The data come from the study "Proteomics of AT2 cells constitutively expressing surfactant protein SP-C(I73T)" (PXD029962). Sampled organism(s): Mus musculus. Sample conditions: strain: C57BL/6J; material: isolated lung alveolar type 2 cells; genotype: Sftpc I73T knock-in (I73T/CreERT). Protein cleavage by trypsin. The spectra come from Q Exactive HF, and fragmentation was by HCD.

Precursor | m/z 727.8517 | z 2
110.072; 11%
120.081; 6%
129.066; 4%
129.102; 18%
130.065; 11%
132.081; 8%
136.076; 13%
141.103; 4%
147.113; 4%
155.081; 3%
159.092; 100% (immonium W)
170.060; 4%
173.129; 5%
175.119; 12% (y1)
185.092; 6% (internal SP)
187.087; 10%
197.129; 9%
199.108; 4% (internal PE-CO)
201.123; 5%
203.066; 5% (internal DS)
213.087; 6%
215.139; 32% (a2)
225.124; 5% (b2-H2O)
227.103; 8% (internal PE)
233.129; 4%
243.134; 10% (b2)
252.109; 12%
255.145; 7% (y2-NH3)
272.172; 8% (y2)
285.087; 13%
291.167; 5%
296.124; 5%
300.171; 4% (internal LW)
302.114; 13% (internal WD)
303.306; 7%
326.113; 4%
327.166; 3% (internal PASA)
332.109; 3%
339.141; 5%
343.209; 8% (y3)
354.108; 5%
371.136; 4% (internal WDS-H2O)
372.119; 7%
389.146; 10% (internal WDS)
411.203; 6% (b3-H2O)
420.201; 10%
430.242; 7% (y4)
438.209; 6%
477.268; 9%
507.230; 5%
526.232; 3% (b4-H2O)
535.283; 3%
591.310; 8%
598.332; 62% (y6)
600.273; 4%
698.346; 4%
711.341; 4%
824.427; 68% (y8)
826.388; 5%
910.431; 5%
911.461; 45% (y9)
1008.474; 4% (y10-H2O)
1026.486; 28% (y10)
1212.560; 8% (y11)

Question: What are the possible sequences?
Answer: ELWDSPEPASAPR
Chance of being right: 0.99
Alternative assignments: nothing close

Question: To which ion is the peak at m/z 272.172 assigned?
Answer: m/z 272.172 is assigned as y2, that is, the last 2 residues (PR), charge 1+.